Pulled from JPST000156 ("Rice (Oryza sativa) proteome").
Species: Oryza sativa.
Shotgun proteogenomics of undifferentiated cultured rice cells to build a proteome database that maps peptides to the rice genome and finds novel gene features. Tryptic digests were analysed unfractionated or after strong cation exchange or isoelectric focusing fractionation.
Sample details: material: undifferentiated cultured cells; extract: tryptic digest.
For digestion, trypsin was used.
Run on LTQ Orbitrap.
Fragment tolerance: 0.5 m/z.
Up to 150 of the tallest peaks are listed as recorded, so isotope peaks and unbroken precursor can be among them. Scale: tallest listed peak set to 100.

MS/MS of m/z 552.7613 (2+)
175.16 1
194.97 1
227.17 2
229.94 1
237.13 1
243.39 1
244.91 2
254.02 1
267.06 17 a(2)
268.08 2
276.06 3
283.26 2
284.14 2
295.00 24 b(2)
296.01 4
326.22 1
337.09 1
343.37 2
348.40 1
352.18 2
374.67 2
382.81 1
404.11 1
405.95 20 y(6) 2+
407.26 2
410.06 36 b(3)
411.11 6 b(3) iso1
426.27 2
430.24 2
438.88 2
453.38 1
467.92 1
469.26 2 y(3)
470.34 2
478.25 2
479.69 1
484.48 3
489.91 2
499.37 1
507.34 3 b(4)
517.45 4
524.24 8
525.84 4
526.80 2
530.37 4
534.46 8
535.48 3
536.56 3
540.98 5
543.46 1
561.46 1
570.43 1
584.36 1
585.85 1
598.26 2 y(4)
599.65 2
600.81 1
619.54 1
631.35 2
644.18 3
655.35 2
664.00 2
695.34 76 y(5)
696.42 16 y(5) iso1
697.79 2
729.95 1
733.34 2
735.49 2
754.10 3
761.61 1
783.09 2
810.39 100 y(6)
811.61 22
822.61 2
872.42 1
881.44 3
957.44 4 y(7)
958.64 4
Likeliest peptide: FFDPEFFR [99%]
Modified residues: none | Formula: C56H69N11O13 | Calculated mass: 1103.5076 Da | Intensity explained: 66% | Bonds covered: 5 of 7 | Protein: Proline iminopeptidase (OsJ_19186, B9FGR9) | Residues: 68-75 | Taxon: Oryza sativa